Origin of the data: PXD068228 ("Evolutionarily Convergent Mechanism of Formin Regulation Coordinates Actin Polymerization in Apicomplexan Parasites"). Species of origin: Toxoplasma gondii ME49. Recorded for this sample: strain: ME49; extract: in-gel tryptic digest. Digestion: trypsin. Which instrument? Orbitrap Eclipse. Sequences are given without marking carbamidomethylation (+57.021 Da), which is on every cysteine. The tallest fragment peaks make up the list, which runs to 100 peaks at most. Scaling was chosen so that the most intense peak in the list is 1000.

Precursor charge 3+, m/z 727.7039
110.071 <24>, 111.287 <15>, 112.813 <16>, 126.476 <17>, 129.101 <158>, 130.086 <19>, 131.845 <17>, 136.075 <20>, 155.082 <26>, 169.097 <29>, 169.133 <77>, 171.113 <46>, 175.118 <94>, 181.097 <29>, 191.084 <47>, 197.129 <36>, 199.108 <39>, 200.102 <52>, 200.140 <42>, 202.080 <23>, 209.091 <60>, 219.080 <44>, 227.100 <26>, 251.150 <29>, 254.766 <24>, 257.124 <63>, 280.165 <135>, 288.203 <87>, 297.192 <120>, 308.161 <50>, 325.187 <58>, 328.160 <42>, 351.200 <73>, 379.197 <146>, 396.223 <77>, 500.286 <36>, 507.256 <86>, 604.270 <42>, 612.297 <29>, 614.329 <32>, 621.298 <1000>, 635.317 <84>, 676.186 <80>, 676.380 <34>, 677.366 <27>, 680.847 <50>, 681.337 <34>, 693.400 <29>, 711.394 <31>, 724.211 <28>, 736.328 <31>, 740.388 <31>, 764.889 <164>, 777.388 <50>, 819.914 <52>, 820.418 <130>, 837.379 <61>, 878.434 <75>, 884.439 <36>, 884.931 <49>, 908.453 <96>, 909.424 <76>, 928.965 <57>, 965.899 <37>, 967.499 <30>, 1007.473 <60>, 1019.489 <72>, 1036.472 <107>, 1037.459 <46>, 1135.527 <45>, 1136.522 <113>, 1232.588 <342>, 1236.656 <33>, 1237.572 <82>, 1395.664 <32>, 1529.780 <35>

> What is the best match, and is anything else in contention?
* EPVAQQPAKPVQATDPGYER: 99%

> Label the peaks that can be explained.
175.118 y1, 621.298 y5, 736.328 y6, 837.379 y7, 1036.472 y9, 1135.527 y10, 1232.588 y11, 680.847 y12^2, 764.889 y14^2, 227.100 b2, 604.270 y5-NH3, 819.914 y15-H2O^2, 884.439 y16-NH3^2, 209.091 b2-H2O, 308.161 b3-H2O, 379.197 b4-H2O, 507.256 b5-H2O, 635.317 b6-H2O, 820.418 b16-H2O^2, 199.108 a2, 155.082 internal PG, 169.097 internal PA, 169.133 internal PV-CO, 171.113 internal VA, 197.129 internal PV, 200.102 internal AQ, 200.140 internal AK, 257.124 internal QQ, 297.192 internal PAK, 325.187 internal PVQ, 328.160 internal AQQ, 396.223 internal PVAQ, 612.297 internal PVQATD, 136.075 imm(Y)

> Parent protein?
Replication factor C subunit 1 (TGME49_235170, S8GEA3), residues 66 to 85.

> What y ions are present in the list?
y1, y5, y6, y7, y9, y10, y11, y12 and y14.